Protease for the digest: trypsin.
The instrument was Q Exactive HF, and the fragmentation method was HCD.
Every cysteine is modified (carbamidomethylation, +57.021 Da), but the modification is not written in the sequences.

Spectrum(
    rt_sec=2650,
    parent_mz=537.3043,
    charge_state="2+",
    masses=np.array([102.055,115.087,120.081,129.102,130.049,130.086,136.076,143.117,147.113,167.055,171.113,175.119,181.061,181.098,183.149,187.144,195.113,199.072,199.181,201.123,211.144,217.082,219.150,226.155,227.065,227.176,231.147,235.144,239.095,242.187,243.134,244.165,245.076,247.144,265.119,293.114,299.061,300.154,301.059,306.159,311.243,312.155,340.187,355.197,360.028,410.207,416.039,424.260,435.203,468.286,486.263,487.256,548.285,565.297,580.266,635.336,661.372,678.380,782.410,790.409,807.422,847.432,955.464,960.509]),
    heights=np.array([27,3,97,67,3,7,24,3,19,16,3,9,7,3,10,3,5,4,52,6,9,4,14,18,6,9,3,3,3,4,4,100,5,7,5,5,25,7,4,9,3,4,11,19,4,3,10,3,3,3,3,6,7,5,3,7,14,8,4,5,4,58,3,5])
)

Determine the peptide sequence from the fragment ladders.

The 2+ precursor at m/z 537.3043 corresponds to a neutral mass of 1072.594 Da.

Reading from the C-terminal end, the y series starts at water plus a proton (19.018):
y1 175.119: +156.101 = R
y2 306.159: +131.040 = M
y3 435.203: +129.044 = E
y4 548.285: +113.082 = L/I
y5 661.372: +113.087 = L/I
y6 790.409: +129.037 = E
y7 847.432: +57.023 = G
y8 960.509: +113.077 = L/I
Gap from the last y ion to MH+: 113.09 = L/I

The matched sequence, LIGEIIEMR, has a theoretical mass of 1072.595 Da. The masses do not tell L from I, so that choice is not read from the ladders.

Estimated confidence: 99%
What each peak is: 175.119 (y1), 306.159 (y2), 435.203 (y3), 548.285 (y4), 661.372 (y5), 790.409 (y6), 847.432 (y7), 960.509 (y8), 227.176 (b2), 199.181 (a2), 300.154 (int. IGE), 487.256 (int. IIEM), 102.055 (imm E)